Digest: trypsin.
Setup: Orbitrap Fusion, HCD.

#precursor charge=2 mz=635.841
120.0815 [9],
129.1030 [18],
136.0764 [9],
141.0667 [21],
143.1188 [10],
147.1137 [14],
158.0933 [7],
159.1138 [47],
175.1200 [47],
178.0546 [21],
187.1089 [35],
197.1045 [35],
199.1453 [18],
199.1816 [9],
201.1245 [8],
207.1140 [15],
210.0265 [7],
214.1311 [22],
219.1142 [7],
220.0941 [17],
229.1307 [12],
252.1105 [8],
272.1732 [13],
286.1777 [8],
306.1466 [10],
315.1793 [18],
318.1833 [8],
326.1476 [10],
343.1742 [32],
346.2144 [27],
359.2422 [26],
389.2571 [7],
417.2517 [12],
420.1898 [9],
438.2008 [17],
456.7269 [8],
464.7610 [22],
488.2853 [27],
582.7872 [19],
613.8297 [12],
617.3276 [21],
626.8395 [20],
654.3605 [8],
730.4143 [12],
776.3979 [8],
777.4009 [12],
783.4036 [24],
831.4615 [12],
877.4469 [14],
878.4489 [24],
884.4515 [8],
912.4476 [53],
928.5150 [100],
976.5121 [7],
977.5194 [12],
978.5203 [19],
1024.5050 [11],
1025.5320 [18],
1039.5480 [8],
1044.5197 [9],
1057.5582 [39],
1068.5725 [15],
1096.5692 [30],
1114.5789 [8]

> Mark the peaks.
m/z 175.1200: y1
m/z 359.2422: y3
m/z 488.2853: y4
m/z 617.3276: y5
m/z 730.4143: y6
m/z 831.4615: y7
m/z 928.5150: y8
m/z 464.7610: y8 2+
m/z 1057.5582: y9
m/z 214.1311: b2
m/z 343.1742: b3
m/z 654.3605: b6
m/z 783.4036: b7
m/z 912.4476: b8
m/z 456.7269: b8 2+
m/z 1025.5320: b9
m/z 1096.5692: b10
m/z 158.0933: y1-NH3
m/z 229.1307: y2-NH3
m/z 1039.5480: y9-H2O
m/z 197.1045: b2-NH3
m/z 326.1476: b3-NH3
m/z 315.1793: a3
m/z 884.4515: a8
m/z 1068.5725: a10
m/z 626.8395: precursor-H2O 2+

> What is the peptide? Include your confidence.
  GREPTIEEIAR (very high)

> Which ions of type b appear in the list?
b2, b3, b6, b7, b8, b9 and b10.

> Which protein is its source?
RNA polymerase sigma factor SigA (rpoD, Q1PW65, Kuenenia stuttgartiensis), residues 408 to 418.